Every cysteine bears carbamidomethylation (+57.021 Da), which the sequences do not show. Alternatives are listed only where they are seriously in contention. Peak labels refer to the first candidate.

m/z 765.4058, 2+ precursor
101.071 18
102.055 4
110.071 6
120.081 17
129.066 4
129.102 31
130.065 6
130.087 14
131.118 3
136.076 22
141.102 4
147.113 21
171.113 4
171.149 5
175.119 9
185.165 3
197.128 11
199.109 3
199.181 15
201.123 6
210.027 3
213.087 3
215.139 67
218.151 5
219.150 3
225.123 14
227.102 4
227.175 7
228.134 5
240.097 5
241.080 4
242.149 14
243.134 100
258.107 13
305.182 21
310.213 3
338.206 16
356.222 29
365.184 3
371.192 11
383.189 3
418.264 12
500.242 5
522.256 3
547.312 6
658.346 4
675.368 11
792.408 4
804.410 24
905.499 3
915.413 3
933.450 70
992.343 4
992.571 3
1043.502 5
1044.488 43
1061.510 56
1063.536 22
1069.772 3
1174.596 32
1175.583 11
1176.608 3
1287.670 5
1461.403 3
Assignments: 147.113 y1, 218.151 y2, 305.182 y3, 418.264 y4, 547.312 y5, 675.368 y6, 804.410 y7, 933.450 y8, 1061.510 y9, 1174.596 y10, 1287.670 y11, 243.134 b2, 356.222 b3, 129.102 y1-H2O, 130.087 y1-NH3, 201.123 y2-NH3, 658.346 y6-NH3, 1043.502 y9-H2O, 1044.488 y9-NH3, 522.256 y9-H2O^2+, 225.123 b2-H2O, 338.206 b3-H2O, 102.055 a1, 215.139 a2, 199.181 internal-LL-CO, 227.175 internal-LL, 240.097 internal-QE-H2O, 242.149 internal-LQ, 258.107 internal-QE, 371.192 internal-LQE, 101.071 imm Q
Assignment: ELLLQEEQELSAK - 99%
Precursor error: -0.9 ppm | Matched intensity: 78% | Backbone bonds with an ion: 11 of 12 | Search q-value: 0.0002 | Protein's organism: Trypanosoma brucei | Measured neutral mass: 1528.797 Da | Order not fixed by the main ion series: E1-L2

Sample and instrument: Material from Trypanosoma brucei was analysed. Protease used: trypsin. For these measurements the instrument was Q Exactive. The software merged each recognised isotope cluster into one peak at charge 1.